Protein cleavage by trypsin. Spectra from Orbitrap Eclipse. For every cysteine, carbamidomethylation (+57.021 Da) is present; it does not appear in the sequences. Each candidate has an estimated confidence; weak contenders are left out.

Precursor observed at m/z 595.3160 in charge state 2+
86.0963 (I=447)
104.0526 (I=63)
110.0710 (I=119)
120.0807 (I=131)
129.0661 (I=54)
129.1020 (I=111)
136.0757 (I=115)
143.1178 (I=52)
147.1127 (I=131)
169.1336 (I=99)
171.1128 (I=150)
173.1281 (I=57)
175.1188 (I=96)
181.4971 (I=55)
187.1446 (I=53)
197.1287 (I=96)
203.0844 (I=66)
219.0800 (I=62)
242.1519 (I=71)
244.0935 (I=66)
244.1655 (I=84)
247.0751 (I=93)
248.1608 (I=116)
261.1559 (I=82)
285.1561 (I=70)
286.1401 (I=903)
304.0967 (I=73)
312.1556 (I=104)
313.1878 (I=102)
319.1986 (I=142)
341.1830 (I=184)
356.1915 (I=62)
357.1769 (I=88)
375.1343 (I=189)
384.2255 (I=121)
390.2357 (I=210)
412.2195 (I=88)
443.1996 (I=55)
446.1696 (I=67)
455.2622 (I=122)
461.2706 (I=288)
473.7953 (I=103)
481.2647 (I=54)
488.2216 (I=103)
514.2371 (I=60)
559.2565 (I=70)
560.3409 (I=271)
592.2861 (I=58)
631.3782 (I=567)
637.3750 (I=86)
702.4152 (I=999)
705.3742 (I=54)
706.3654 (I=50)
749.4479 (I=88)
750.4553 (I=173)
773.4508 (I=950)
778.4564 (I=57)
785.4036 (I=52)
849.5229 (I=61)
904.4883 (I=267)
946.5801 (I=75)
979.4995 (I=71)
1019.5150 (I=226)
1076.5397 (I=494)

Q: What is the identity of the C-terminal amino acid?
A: Lysine, i.e. K.

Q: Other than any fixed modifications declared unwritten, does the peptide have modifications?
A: No, none to report.

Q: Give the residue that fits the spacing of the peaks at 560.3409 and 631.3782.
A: Taking the difference yields 71.0373, in agreement with alanine (A), residue mass 71.0371.

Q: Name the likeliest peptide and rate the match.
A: LGDMAAAVAAATK 0.99

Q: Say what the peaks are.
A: [(147.1127, "y_1"), (248.1608, "y_2"), (319.1986, "y_3"), (390.2357, "y_4"), (461.2706, "y_5"), (560.3409, "y_6"), (631.3782, "y_7"), (702.4152, "y_8"), (773.4508, "y_9"), (904.4883, "y_10"), (1019.5150, "y_11"), (1076.5397, "y_12"), (171.1128, "b_2"), (286.1401, "b_3"), (488.2216, "b_5"), (559.2565, "b_6"), (129.1020, "y_1-H2O"), (143.1178, "a_2"), (203.0844, "internal-MA"), (219.0800, "internal-DM-CO"), (242.1519, "internal-AAV"), (247.0751, "internal-DM"), (304.0967, "internal-GDM"), (313.1878, "internal-AAAV"), (375.1343, "internal-GDMA"), (86.0963, "immonium L/I"), (104.0526, "immonium M")]

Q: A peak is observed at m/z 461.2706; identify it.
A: m/z 461.2706 = y_5; the last 5 residues (AAATK), charge 1+.

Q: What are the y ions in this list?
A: y1, y2, y3, y4, y5, y6, y7, y8, y9, y10, y11 and y12.

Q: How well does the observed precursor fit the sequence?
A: +0.2 ppm, based on a calculated m/z of 595.3159.